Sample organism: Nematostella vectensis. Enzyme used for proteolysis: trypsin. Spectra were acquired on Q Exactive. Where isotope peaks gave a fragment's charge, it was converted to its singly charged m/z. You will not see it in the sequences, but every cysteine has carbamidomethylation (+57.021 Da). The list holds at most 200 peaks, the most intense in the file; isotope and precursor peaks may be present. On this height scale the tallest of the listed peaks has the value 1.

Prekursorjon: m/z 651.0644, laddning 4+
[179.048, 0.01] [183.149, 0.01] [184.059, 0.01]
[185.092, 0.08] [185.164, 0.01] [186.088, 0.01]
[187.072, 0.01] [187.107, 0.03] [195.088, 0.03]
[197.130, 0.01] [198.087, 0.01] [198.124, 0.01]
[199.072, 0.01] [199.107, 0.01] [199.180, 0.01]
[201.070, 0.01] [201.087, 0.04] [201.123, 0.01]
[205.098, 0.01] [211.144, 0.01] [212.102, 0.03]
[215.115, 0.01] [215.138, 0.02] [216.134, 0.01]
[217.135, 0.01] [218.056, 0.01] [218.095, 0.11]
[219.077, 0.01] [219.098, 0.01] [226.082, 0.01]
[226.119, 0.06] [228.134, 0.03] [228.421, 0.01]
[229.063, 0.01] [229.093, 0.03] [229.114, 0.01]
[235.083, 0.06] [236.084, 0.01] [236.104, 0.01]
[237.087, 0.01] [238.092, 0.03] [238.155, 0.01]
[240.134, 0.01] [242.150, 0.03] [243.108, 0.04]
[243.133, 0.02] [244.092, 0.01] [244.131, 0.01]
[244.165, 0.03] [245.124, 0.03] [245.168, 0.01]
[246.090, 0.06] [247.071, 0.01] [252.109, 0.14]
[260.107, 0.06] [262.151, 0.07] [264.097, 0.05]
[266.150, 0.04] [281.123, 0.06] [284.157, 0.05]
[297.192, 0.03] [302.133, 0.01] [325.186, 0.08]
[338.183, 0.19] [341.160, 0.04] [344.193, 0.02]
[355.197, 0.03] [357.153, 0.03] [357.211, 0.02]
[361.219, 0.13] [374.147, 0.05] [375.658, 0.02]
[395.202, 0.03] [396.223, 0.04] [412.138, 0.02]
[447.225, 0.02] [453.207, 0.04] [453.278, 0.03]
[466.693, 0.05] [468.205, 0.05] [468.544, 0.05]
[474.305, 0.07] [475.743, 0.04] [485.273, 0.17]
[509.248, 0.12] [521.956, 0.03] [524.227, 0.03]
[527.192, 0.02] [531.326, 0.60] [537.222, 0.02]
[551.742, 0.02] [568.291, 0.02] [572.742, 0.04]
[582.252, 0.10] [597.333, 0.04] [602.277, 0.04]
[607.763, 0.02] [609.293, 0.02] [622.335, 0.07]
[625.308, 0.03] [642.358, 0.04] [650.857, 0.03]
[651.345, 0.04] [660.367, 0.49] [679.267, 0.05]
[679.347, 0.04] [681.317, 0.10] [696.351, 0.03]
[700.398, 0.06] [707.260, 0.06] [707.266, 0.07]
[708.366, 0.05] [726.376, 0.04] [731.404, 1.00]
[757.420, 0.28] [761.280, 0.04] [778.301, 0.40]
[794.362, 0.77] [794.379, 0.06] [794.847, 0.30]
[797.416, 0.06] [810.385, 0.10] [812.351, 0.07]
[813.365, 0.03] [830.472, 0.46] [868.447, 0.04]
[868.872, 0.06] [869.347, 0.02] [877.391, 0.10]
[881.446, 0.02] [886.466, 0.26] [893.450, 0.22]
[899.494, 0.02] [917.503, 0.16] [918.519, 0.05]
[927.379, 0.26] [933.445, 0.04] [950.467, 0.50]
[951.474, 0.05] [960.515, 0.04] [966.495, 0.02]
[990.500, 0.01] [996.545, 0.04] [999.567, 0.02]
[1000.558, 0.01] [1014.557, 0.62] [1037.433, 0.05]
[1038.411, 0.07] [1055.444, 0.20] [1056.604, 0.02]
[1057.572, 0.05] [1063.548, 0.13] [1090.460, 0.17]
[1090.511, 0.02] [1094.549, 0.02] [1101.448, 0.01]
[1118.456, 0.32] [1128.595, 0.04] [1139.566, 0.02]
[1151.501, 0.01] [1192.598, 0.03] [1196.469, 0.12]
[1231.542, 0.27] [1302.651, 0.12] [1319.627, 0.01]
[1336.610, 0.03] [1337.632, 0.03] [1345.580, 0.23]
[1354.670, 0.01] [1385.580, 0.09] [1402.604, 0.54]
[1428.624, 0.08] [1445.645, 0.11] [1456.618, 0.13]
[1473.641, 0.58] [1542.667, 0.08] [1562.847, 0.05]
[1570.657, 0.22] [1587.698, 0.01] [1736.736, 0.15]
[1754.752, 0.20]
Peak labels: 262.15: y2 +SR | 361.22: y3 +V | 474.31: y4 +I | 531.33: y5 +G | 660.37: y6 +E | 731.40: y7 +A | 830.47: y8 +V | 917.50: y9 +S | 1014.56: y10 +P | 1128.60: y11 +N | 252.11: b2 +NH | 412.14: b3 +C | 235.08: b4++ +G | 707.27: b6 +TH | 778.30: b7 +A | 260.11: b7+++ | 466.69: b9++ +PG | 1118.46: b10 +W | 1231.54: b11 +L | 1345.58: b12 +N | 1402.60: b13 +G | 468.21: b13+++ | 1473.64: b14 +A | 1587.70: b15 +N | 245.12: y2-NH3 | 344.19: y3-NH3 | 642.36: y6-H2O | 899.49: y9-H2O | 996.55: y10-H2O | 226.08: b4-H2O++ | 761.28: b7-NH3 | 607.76: b11-NH3++ | 1385.58: b13-NH3 | 1456.62: b14-NH3 | 1570.66: b15-NH3 | 1754.75: b17-NH3 | 877.39: b17-H2O++ | 1090.46: a10 | 1445.65: a14 | 185.09: int. PS | 186.09: int. AN | 187.07: int. EG | 187.11: int. SV | 201.09: int. AE | 212.10: int. NP | 226.12: int. APG | 228.13: int. LN | 243.11: int. NGA | 341.16: int. PGW | 355.20: int. PSVA | 357.15: int. NGAN | 357.21: int. GIVS | 568.29: int. PGWLN | 625.31: int. PGWLNG | 468.54: b13+++ M+1
Candidate: NHCGTHAPGWLNGANPSVAEGIVSR - 99%
Modifications: only the fixed ones | Molecular formula: C110H169N37O35S | Calculated mass: 2600.2303 Da | Intensity explained: 54% | Backbone bonds with an ion: 20 of 24 | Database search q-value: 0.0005 | Source protein: UMOD/GP2/OIT3-like D8C domain-containing protein (NEMVEDRAFT_v1g242253, A7S1S9) | Taxon: Nematostella vectensis | Neutral mass: 2600.228 Da | Residues whose order the peaks leave open: N1-H2, T5-H6, P8-G9, S24-R25